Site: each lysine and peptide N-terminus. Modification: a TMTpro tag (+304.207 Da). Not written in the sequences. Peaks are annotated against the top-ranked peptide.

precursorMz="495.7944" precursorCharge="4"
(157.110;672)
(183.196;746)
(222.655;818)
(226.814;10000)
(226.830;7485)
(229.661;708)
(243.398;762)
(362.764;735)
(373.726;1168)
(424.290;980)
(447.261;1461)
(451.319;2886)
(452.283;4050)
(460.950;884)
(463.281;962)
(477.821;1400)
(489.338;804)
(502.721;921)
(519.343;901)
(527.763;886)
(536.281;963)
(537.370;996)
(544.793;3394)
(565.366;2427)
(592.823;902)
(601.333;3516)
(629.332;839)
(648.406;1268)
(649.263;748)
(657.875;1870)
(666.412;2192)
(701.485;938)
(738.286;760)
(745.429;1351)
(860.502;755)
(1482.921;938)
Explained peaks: 222.655 y3++ | 424.290 a1 | 452.283 b1 | 536.281 y9-NH3++ | 537.370 a2 | 544.793 y9++ | 565.366 b2 | 592.823 y10-NH3++ | 601.333 y10++ | 629.332 y5-NH3 | 648.406 b3-H2O | 657.875 y11++ | 666.412 b3
Leading candidate: FITIINNTLSDIRR 0.99
Elemental formula: C82[13C]7H151N23[15N]2O25
Explained intensity: 38%
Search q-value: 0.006
Observed mass: 1979.148 Da
Order not shown by the fragments: N6-D11, I12-R14

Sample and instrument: The protein sample was treated with trypsin for digestion. Which instrument? Orbitrap Fusion Lumos.